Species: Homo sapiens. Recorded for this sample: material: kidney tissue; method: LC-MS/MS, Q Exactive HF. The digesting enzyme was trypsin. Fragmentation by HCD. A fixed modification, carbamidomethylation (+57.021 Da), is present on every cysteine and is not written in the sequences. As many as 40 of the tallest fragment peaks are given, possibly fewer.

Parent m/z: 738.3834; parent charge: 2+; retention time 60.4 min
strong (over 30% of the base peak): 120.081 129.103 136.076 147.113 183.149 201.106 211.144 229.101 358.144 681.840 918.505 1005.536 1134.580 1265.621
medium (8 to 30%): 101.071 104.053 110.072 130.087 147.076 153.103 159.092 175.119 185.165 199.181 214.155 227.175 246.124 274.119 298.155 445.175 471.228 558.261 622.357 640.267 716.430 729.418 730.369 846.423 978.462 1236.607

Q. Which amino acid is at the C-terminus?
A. K (lysine).

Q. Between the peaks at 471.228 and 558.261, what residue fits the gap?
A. Observed difference: 87.033. Matching residue: serine (S). Residue mass: 87.032.

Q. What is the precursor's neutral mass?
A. 1474.752 Da [(m/z − 1.00728) × 2].

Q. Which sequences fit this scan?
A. LPMESPAQNFTIK
Confidence: high

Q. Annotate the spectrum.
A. 101.07 [imm(Q)], 104.05 [imm(M)], 120.08 [imm(F)], 129.10 [y1-H2O], 130.09 [y1-NH3], 147.11 [y1], 183.15 [a2], 201.11 [int PM-CO], 211.14 [b2], 229.10 [int PM], 358.14 [int PME], 445.18 [int PMES], 471.23 [b4], 558.26 [b5], 622.36 [y5], 681.84 [y12^2], 918.51 [y8], 1005.54 [y9], 1134.58 [y10], 1265.62 [y11]

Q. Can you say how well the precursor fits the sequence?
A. The m/z should be 738.3818 in theory, so the error is +2.2 ppm.

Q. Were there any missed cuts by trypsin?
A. None.

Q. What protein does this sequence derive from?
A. Sodium/hydrogen exchanger 3 (SLC9A3, P48764), residues 699 to 711.

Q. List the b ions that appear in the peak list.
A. b2, b4 and b5.